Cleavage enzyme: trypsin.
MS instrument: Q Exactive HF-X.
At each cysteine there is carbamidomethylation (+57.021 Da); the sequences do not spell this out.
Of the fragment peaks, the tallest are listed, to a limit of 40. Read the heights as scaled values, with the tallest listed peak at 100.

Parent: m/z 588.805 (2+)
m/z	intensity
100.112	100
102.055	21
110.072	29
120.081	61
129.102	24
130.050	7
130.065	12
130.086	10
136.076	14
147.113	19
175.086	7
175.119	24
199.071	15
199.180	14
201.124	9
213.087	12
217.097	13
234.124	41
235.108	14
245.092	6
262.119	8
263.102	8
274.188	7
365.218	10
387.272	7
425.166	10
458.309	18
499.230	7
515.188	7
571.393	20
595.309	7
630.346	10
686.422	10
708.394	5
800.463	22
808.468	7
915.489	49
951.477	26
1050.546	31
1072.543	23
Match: NFDNDIALVR - confident
Modified residues: none
Molecular formula: C51H81N15O17
Monoisotopic mass: 1175.5935 Da
Share of listed intensity explained: 37%
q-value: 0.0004
Protein: Complement C1s subcomponent (C1S, P09871)
Position in protein: 525-534
Neutral mass: 1175.595 Da
Order not fixed by the main ion series: N1-F2
Annotation:
100.112	100	none
102.055	21	none
110.072	29	none
120.081	61	F immonium
129.102	24	none
130.050	7	none
130.065	12	none
130.086	10	none
136.076	14	none
147.113	19	none
175.086	7	none
175.119	24	y1
199.071	15	none
199.180	14	none
201.124	9	none
213.087	12	none
217.097	13	none
234.124	41	a2
235.108	14	none
245.092	6	b2-17
262.119	8	b2
263.102	8	none
274.188	7	y2
365.218	10	none
387.272	7	y3
425.166	10	none
458.309	18	y4
499.230	7	none
515.188	7	none
571.393	20	y5
595.309	7	none
630.346	10	none
686.422	10	y6
708.394	5	none
800.463	22	y7
808.468	7	none
915.489	49	y8
951.477	26	none
1050.546	31	none
1072.543	23	none